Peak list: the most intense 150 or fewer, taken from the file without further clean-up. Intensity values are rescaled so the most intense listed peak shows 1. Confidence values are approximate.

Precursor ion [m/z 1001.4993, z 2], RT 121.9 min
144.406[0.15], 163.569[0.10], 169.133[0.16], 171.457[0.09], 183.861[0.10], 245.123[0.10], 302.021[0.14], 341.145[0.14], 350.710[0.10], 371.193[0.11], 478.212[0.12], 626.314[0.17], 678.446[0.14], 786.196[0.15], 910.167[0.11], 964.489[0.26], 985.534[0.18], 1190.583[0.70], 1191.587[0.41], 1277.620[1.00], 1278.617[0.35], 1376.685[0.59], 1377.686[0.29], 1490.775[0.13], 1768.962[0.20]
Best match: GPTEQLVSPEPSVFEMVR, low
Precursor neutral mass: 2000.984 Da
Assignments:
int EQL: 371.19
b6+: 626.31
y8+: 964.49
y10+: 1190.58
y10+ 13C: 1191.59
y11+: 1277.62
y11+ 13C: 1278.62
y12+: 1376.69
y12+ 13C: 1377.69

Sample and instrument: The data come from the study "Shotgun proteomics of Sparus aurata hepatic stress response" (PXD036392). Material from Sparus aurata was analysed. The proteins underwent trypsin digestion. Data were collected on Q Exactive.